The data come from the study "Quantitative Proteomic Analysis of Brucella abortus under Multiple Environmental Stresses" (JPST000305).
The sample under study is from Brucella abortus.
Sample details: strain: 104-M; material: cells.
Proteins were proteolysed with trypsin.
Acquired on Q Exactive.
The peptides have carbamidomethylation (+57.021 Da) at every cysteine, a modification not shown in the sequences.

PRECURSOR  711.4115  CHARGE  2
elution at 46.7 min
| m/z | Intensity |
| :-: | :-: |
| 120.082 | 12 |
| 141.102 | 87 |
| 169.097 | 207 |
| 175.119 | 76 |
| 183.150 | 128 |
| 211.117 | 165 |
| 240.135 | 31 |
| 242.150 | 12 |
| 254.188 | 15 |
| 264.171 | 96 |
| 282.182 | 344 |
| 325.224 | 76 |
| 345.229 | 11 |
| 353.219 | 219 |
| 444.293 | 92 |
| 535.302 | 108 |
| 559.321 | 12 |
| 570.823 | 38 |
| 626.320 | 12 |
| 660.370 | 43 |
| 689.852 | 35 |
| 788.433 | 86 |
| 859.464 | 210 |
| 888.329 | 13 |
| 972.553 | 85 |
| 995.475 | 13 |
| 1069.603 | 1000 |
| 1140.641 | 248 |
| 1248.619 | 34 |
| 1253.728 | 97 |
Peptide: APIAPLAQTDVAVR
Estimated confidence: near certain
Lower-ranked matches: none close
PTMs: none
Monoisotopic mass: 1420.8038 Da
Intensity explained: 88%
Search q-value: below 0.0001
Protein: Kinesin (BruAb1_1029, Q57DA5)
Location: 1373-1386
Protein's organism: Brucella abortus
Precursor neutral mass: 1420.808 Da
Order not fixed by the main ion series: A1-P2, A12-V13
Matched peaks: a2 at 141.10, b2 at 169.10, y1 at 175.12, a3 at 254.19, b3-H2O at 264.17, b3 at 282.18, a4 at 325.22, y3 at 345.23, b4 at 353.22, y4 at 444.29, y10 2+ at 535.30, y5 at 559.32, y11 2+ at 570.82, internal-PLAQTD at 626.32, y6 at 660.37, y7 at 788.43, y8 at 859.46, y9 at 972.55, y10 at 1069.60, y11 at 1140.64, y12 at 1253.73